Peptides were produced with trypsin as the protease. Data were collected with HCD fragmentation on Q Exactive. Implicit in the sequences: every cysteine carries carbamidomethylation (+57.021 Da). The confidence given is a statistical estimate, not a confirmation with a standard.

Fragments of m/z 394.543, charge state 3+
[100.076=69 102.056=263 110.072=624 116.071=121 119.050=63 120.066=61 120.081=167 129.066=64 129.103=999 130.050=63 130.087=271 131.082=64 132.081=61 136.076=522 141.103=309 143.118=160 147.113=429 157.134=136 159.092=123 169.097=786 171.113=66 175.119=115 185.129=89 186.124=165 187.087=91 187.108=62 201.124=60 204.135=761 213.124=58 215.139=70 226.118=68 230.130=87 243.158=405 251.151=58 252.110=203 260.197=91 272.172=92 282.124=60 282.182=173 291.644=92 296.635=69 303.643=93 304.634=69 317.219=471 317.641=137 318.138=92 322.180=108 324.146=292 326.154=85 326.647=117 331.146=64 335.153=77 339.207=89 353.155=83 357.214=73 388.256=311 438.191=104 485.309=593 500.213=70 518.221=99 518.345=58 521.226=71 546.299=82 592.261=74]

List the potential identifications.
AWHNTSPAIGK, probability 0.99

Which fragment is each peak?
110.07,immonium H
129.10,y1-H2O
130.09,y1-NH3
147.11,y1
159.09,immonium W
186.12,y2-H2O
187.11,y2-NH3
204.14,y2
230.13,a2
243.16,y5(2+)
282.18,int. PAI
296.64,b5-H2O(2+)
317.22,y3
353.16,int. HNT
388.26,y4
438.19,int. WHN
485.31,y5
592.26,b5-H2O

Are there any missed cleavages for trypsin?
There are none.